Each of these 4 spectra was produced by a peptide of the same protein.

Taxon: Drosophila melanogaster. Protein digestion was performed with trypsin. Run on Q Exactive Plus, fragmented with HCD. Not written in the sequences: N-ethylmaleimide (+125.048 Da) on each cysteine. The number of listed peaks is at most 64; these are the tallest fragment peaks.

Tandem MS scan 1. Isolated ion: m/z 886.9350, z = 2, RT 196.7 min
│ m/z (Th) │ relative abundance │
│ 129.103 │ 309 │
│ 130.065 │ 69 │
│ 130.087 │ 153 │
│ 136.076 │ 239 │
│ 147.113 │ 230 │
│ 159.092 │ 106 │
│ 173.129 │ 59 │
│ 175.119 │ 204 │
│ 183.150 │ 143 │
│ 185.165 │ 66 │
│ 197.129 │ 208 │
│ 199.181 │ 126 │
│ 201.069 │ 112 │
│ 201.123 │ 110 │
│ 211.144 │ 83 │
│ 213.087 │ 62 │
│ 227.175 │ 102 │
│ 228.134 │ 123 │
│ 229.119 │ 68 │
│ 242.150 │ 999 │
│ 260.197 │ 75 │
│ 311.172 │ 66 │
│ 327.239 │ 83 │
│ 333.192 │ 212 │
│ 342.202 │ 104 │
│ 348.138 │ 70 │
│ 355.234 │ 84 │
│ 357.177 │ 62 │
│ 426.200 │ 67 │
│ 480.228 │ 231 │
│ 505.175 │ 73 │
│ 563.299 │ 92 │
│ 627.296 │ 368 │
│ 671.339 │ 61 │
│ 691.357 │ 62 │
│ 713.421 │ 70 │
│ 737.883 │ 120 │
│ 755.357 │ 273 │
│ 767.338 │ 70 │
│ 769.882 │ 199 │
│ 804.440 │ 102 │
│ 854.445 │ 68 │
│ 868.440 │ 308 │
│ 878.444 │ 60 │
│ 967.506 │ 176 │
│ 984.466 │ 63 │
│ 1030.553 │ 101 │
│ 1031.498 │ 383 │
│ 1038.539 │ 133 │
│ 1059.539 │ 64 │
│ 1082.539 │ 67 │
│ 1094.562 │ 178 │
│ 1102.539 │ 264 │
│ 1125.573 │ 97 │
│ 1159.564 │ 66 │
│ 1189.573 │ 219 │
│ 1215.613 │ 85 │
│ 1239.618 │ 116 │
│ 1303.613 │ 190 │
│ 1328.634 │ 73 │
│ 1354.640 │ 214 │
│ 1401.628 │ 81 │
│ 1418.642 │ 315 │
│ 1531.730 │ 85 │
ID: GALLDNSAYLQFM[+15.9949]WK
Probability correct: 99%
Matched peaks: y1 = 147.113, y2 = 333.192, y3 = 480.228, y4 = 627.296, y5 = 755.357, y6 = 868.440, y7 = 1031.498, y8 = 1102.539, y9 = 1189.573, y10 = 1303.613, y11 = 1418.642, y12 = 1531.730, b3 = 242.150, b4 = 355.234, b7 = 671.339, y1-H2O = 129.103, y1-NH3 = 130.087, y4-CH4SO = 563.299, y5-CH4SO = 691.357, y6-CH4SO = 804.440, y7-CH4SO = 967.506, y8-CH4SO = 1038.539, y9-CH4SO = 1125.573, y10-CH4SO = 1239.618, y11-CH4SO = 1354.640, y11-NH3 = 1401.628, a4 = 327.239, int. LL-CO = 199.181, int. LD-CO = 201.123, int. LL = 227.175, int. LD = 229.119, int. LLD = 342.202, imm(Y) = 136.076, imm(W) = 159.092

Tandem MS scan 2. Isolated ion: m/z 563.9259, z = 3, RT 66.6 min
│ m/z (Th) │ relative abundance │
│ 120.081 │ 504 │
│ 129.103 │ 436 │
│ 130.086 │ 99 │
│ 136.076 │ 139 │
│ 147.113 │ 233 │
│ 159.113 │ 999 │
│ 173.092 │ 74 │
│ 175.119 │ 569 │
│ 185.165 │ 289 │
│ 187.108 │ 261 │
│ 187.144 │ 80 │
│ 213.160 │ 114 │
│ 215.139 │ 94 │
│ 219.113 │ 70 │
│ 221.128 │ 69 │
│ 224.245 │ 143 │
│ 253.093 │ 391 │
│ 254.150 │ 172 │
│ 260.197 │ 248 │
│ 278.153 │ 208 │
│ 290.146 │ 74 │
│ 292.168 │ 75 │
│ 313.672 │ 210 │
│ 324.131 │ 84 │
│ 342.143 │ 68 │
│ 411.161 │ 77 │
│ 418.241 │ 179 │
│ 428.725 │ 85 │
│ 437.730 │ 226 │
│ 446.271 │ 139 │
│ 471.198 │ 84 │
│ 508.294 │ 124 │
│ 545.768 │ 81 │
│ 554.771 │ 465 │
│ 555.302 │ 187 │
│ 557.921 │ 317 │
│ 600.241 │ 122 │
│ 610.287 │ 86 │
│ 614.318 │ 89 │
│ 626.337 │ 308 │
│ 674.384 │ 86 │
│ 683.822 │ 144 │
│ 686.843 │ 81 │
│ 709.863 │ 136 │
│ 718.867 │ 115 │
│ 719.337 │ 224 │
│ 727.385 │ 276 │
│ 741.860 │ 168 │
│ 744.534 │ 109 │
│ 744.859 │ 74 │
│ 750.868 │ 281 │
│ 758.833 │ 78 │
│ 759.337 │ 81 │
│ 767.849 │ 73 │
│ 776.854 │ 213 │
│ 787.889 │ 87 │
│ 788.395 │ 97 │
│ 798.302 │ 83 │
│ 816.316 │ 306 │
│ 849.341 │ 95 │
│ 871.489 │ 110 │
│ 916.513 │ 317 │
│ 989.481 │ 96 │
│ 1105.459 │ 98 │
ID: HDAFETDFTAHKDR
Probability correct: 99%
Matched peaks: y1 = 175.119, y2 = 290.146, y3 = 418.241, y4 = 555.302, y4++ = 278.153, y5 = 626.337, y5++ = 313.672, y6 = 727.385, y7++ = 437.730, y8 = 989.481, y9++ = 545.768, y10++ = 610.287, y11++ = 683.822, y12++ = 719.337, y13++ = 776.854, b2 = 253.093, b3 = 324.131, b4 = 471.198, b5 = 600.241, b7 = 816.316, y7-H2O++ = 428.725, y13-H2O++ = 767.849, b6-H2O++ = 342.143, b7-H2O = 798.302, prec-H2O+++ = 557.921, int. TA = 173.092, int. AF = 219.113, imm(F) = 120.081

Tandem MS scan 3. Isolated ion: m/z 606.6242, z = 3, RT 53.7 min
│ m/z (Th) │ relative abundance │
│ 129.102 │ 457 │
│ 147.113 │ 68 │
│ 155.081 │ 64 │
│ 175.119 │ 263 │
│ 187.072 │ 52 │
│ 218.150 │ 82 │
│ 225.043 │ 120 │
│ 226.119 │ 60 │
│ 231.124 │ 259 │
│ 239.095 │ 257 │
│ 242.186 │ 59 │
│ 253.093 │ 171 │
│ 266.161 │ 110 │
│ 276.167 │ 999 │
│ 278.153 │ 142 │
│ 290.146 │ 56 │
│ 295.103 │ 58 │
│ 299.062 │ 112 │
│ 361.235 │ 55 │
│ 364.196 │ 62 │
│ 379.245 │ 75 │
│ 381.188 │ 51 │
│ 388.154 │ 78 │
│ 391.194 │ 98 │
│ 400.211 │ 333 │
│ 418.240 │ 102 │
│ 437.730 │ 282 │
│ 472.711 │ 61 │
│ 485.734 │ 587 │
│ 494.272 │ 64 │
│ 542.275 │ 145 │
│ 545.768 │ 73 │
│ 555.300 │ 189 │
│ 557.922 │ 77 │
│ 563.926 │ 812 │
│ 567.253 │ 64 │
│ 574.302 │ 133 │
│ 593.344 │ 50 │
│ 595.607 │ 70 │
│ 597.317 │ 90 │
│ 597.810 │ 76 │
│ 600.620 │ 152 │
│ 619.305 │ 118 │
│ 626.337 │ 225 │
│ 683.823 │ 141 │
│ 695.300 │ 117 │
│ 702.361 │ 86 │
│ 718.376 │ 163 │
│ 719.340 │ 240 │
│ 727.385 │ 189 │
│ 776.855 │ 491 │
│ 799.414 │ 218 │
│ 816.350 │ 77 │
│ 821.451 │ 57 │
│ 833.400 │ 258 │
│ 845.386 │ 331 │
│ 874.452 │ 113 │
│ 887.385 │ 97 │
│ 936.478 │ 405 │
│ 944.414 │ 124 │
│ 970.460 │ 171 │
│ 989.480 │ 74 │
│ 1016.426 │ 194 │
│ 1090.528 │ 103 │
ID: KHDAFETDFTAHKDR
Probability correct: 99%
Matched peaks: y1 = 175.119, y2 = 290.146, y3 = 418.240, y4 = 555.300, y4++ = 278.153, y5 = 626.337, y6 = 727.385, y6++ = 364.196, y7 = 874.452, y7++ = 437.730, y8 = 989.480, y9 = 1090.528, y9++ = 545.768, y11++ = 683.823, y12++ = 719.340, y13++ = 776.855, y14++ = 845.386, y14+++ = 563.926, b2 = 266.161, b3 = 381.188, b8 = 944.414, b8++ = 472.711, prec-H2O+++ = 600.620

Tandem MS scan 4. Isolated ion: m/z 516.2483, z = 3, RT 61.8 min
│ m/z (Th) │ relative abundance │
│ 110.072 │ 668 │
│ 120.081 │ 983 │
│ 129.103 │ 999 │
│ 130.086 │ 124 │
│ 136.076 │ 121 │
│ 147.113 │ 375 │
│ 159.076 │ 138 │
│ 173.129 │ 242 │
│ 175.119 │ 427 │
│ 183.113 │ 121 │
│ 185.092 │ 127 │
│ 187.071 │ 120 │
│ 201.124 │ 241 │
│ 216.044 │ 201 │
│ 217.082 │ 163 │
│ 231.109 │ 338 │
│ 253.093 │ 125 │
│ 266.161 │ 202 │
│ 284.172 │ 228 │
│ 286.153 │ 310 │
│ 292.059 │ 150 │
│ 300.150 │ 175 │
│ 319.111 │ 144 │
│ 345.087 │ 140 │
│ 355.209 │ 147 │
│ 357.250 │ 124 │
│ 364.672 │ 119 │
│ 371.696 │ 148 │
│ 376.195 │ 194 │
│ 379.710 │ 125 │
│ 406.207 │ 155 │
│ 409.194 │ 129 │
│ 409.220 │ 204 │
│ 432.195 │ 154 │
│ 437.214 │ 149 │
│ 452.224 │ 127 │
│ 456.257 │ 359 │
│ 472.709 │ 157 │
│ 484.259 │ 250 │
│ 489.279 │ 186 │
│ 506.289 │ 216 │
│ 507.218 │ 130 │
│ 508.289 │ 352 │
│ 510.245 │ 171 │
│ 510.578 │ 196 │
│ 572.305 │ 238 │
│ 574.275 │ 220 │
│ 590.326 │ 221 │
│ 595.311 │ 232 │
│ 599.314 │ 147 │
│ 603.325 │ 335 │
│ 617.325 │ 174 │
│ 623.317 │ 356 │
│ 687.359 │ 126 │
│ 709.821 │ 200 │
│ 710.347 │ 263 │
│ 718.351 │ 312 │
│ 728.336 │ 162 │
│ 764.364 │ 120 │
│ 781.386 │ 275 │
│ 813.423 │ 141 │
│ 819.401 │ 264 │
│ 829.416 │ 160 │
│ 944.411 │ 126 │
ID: KHDAFETDFTAHK
Probability correct: 99%
Matched peaks: y1 = 147.113, y2 = 284.172, y3 = 355.209, y4 = 456.257, y5 = 603.325, y6 = 718.351, y7 = 819.401, y12++ = 709.821, b2 = 266.161, b4 = 452.224, b5++ = 300.150, b6 = 728.336, b6++ = 364.672, b8 = 944.411, b8++ = 472.709, y1-H2O = 129.103, y1-NH3 = 130.086, prec-H2O+++ = 510.245, imm(H) = 110.072, imm(F) = 120.081, prec-H2O+++ isotope = 510.578

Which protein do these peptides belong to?
Spectrin alpha chain (alpha-Spec, P13395).